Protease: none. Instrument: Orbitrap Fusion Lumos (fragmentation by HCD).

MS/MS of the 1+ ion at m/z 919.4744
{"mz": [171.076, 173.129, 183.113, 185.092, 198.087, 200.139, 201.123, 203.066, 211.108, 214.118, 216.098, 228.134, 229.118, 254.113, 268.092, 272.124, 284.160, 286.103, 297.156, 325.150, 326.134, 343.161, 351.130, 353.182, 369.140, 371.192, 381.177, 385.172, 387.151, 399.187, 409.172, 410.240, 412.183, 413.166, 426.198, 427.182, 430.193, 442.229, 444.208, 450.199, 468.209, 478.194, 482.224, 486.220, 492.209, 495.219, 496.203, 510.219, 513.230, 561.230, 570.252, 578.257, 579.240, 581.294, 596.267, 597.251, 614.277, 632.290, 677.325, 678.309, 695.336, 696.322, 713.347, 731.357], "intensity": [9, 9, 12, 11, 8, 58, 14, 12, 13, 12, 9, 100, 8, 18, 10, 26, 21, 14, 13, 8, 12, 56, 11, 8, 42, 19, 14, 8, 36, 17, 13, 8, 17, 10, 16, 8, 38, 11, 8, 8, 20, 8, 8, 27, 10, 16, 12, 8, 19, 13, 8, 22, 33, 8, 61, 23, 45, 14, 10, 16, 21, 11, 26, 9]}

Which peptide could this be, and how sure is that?
* NLDSTTVAV (prob. 99%)

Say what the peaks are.
200.14  a2
228.13  b2
343.16  b3
412.18  b4-H2O
413.17  b4-NH3
430.19  b4
513.23  b5-H2O
614.28  b6-H2O
632.29  b6
713.35  b7-H2O
731.36  b7

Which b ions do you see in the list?
b2, b3, b4, b6 and b7.